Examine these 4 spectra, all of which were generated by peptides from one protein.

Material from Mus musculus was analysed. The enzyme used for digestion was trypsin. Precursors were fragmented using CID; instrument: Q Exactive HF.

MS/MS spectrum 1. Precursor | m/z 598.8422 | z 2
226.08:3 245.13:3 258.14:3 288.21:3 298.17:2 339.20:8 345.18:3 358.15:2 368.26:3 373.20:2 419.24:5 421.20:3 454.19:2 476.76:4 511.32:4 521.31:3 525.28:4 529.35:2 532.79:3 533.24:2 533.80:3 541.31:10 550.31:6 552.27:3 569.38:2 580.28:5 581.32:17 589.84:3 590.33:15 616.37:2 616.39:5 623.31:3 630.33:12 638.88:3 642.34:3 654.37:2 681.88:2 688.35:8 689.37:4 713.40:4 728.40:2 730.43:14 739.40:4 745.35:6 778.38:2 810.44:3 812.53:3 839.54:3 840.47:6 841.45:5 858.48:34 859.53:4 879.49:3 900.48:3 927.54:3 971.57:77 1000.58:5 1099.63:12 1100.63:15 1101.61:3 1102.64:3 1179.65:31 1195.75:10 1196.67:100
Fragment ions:
m/z 288.21: y2 +LR
m/z 616.37: y5 +NTI
m/z 730.43: y6 +N
m/z 858.48: y7 +Q
m/z 971.57: y8 +L
m/z 1099.63: y9 +Q
m/z 550.31: y9^2
m/z 339.20: b3 +PQL
m/z 581.32: b5 +QN
m/z 713.40: y6-NH3
m/z 840.47: y7-H2O
m/z 841.45: y7-NH3
m/z 541.31: y9-H2O^2
m/z 778.38: b7-H2O
m/z 589.84: parent-H2O^2
m/z 590.33: parent-NH3^2
m/z 1100.63: y9 iso1
First choice: PQLQNNTILR, 0.99

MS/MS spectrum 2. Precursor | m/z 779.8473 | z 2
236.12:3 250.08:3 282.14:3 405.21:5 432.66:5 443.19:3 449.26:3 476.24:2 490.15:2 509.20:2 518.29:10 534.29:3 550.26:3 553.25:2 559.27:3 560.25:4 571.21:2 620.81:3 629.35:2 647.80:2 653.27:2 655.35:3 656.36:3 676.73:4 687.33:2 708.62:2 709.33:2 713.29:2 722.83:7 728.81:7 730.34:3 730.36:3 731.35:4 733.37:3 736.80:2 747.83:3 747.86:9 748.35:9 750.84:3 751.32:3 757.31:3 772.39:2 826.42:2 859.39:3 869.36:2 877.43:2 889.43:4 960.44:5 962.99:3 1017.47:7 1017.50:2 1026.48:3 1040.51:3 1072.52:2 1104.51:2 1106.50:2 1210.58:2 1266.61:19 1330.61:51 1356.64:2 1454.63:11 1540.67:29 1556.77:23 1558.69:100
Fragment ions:
m/z 405.21: y3 +ETR
m/z 518.29: y4 +L
m/z 655.35: y5 +H
m/z 889.43: y7 +SM[+15.9949]
m/z 1017.47: y8 +Q
m/z 1104.51: y9 +S
m/z 1330.61: y11 +PE
m/z 722.83: y12^2 +N
m/z 757.31: b7
m/z 1040.51: y9-CH4SO
m/z 1266.61: y11-CH4SO
m/z 1558.69: parent
First choice: NNPESQSM[+15.9949]HLETR, 0.99

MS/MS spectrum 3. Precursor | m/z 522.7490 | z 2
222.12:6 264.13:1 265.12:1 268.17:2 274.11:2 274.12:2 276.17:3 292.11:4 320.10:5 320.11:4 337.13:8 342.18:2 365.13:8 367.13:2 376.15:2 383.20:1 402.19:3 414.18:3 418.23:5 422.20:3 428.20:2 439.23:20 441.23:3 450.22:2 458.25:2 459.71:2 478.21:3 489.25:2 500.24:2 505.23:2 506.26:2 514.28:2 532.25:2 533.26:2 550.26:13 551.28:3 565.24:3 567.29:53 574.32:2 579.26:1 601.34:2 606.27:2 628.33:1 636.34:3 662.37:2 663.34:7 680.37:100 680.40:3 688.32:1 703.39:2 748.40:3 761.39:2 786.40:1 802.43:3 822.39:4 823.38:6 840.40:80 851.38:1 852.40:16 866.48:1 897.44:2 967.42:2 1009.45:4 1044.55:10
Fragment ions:
m/z 276.17: y2 +TR
m/z 439.23: y3 +Y
m/z 567.29: y4 +Q
m/z 680.37: y5 +L
m/z 840.40: y6 +C[+57.0215]
m/z 365.13: b2 +[+57.0215]-FC[+57.0215]
m/z 478.21: b3 +L
m/z 606.27: b4 +Q
m/z 422.20: y3-NH3
m/z 550.26: y4-NH3
m/z 663.34: y5-NH3
m/z 822.39: y6-H2O
m/z 823.38: y6-NH3
m/z 337.13: a2
m/z 450.22: a3
m/z 265.12: internal-YT
m/z 274.12: internal-C[+57.0215]L
m/z 506.26: internal-LQYT
m/z 565.24: internal-C[+57.0215]LQY
First choice: [+57.0215]-FC[+57.0215]LQYTR, 0.85

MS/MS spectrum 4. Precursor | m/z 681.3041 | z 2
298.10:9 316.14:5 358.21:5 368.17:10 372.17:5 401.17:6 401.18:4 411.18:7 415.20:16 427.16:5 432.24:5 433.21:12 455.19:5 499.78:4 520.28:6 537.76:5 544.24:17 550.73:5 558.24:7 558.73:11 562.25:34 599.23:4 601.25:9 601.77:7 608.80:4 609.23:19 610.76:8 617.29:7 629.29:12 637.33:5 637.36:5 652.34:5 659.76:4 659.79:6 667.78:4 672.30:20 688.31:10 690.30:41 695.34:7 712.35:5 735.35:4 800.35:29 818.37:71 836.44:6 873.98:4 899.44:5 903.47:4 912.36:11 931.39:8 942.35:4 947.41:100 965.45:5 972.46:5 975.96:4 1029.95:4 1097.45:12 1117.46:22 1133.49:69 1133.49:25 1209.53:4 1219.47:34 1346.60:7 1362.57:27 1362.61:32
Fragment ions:
m/z 433.21: y3 +EER
m/z 562.25: y4 +E
m/z 690.30: y5 +Q
m/z 818.37: y6 +Q
m/z 947.41: y7 +E
m/z 1133.49: y8 +W
m/z 415.20: b3 +DLW
m/z 544.24: b4 +E
m/z 672.30: b5 +Q
m/z 800.35: b6 +Q
m/z 401.17: y6-NH3^2
m/z 558.24: y8-H2O^2
m/z 558.73: y8-NH3^2
m/z 912.36: b7-NH3
First choice: DLWEQQEEER, 0.99

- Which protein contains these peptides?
  Eukaryotic translation initiation factor 3 subunit A (Eif3a, P23116).

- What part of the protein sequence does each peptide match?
  FCLQYTR (184-190), NNPESQSMHLETR (221-233), PQLQNNTILR (429-438), DLWEQQEEER (723-732).

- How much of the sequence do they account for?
  Coverage by residue: 40 of 1344 (3%).